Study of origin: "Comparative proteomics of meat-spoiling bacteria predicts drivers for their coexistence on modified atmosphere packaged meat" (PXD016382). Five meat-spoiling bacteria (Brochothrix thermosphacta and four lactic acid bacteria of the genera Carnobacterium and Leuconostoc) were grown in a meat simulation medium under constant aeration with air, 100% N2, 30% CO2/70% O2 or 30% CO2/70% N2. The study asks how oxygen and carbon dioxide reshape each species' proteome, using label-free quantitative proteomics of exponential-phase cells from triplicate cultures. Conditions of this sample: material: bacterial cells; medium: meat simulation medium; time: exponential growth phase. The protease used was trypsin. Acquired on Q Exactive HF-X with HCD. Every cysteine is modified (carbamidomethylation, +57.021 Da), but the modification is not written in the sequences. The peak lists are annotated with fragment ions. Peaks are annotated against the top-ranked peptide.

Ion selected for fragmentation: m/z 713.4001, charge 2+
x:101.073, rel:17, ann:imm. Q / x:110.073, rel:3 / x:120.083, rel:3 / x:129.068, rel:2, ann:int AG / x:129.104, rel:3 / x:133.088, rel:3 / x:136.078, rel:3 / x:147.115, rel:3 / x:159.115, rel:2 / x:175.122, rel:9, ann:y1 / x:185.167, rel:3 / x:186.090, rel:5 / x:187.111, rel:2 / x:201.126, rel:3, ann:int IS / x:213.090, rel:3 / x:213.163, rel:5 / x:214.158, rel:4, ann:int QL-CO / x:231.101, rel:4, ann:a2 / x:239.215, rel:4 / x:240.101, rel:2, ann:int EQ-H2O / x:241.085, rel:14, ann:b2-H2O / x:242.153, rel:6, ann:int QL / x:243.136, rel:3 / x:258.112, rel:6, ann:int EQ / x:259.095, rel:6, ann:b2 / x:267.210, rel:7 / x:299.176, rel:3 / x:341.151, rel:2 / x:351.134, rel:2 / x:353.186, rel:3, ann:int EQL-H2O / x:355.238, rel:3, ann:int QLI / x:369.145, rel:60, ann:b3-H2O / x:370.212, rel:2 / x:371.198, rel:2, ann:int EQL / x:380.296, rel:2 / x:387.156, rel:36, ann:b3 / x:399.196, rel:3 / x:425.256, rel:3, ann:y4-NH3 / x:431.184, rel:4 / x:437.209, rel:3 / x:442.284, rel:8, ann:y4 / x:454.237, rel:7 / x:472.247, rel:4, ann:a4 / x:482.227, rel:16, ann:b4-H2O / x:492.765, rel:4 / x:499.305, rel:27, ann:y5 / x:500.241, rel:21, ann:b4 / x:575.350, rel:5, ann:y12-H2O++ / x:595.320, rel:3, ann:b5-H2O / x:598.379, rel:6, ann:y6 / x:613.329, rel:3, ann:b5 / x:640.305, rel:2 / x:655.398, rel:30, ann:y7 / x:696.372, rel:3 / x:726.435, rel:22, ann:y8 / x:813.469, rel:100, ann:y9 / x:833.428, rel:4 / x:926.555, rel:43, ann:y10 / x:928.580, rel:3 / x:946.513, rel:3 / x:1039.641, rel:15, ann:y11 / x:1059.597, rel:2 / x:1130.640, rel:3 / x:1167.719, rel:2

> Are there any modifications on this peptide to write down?
No reportable modification.

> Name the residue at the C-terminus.
Arginine (R).

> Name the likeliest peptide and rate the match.
EEQLISAGVGPGIR 0.99